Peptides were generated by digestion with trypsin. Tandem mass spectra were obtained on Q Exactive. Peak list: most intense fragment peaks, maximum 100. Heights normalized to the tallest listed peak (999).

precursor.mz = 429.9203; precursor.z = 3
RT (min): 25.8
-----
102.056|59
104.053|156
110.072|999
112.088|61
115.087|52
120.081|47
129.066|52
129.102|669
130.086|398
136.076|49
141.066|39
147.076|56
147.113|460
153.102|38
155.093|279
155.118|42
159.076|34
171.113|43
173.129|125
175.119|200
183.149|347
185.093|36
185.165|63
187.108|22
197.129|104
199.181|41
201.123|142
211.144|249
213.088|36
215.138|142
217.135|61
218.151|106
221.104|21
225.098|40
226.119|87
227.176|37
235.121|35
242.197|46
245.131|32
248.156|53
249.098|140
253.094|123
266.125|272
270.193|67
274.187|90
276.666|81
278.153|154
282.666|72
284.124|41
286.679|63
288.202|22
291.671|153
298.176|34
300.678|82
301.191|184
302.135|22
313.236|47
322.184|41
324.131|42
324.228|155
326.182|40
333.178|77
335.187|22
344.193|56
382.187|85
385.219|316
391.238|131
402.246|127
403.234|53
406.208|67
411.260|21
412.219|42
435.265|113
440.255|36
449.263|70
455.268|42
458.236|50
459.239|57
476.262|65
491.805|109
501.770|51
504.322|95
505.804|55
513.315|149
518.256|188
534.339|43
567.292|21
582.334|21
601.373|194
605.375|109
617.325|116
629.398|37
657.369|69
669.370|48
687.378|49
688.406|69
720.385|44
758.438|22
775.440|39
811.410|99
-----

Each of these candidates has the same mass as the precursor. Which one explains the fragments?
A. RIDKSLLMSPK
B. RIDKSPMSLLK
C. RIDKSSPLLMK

C
Matching b and y ions: 7 for A, 8 for B and 16 for C.

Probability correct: 99%
Fragment ions: 147.113 -> y1, 278.153 -> y2, 391.238 -> y3, 504.322 -> y4, 601.373 -> y5, 301.191 -> y5^2, 688.406 -> y6, 775.440 -> y7, 270.193 -> b2, 385.219 -> b3, 513.315 -> b4, 300.678 -> b5^2, 687.378 -> b6, 344.193 -> b6^2, 449.263 -> b8^2, 505.804 -> b9^2, 129.102 -> y1-18, 130.086 -> y1-17, 248.156 -> b4-18^2, 582.334 -> b5-18, 291.671 -> b5-18^2, 669.370 -> b6-18, 335.187 -> b6-18^2, 440.255 -> b8-18^2, 242.197 -> a2, 298.176 -> internal SPL, 324.228 -> internal PLL, 411.260 -> internal SPLL, 455.268 -> internal PLLM, 104.053 -> imm M, 112.088 -> imm R-17